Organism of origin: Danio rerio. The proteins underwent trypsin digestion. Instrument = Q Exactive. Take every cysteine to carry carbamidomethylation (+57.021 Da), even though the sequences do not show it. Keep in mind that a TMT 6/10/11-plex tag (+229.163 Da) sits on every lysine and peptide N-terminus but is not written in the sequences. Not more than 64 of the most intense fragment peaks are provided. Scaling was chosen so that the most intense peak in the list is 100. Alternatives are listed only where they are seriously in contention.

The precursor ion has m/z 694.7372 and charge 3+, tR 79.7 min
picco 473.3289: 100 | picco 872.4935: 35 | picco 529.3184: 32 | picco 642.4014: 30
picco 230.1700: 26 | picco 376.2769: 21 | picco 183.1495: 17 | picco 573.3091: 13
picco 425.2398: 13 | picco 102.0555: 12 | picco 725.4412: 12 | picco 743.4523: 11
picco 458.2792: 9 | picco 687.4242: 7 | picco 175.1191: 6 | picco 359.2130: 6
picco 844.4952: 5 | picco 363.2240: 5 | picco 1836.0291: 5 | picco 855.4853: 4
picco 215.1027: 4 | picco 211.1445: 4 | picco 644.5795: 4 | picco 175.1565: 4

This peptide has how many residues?
15 residues long.

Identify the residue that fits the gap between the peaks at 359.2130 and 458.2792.
The difference is 99.0662, which corresponds to valine (V), residue mass 99.0684.

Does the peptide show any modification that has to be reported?
No.

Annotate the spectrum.
376.2769 (y1 +K); 473.3289 (y2 +P); 687.4242 (y4 +VD); 359.2130 (b1 +E); 458.2792 (b2 +V); 529.3184 (b3 +A); 642.4014 (b4 +I); 743.4523 (b5 +T); 872.4935 (b6 +E); 725.4412 (b5-H2O); 844.4952 (a6); 183.1495 (internal PL-CO); 211.1445 (internal PL); 215.1027 (internal VD); 425.2398 (internal PLVD); 102.0555 (immonium E); 230.1700 (tag ion)

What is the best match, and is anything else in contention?
EVAITEPLVDVVDPK, probability 0.99

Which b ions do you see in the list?
b1, b2, b3, b4, b5 and b6.

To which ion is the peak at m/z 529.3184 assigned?
The peak at m/z 529.3184 is assigned to b3, which represents the first 3 residues (EVA), charge 1+.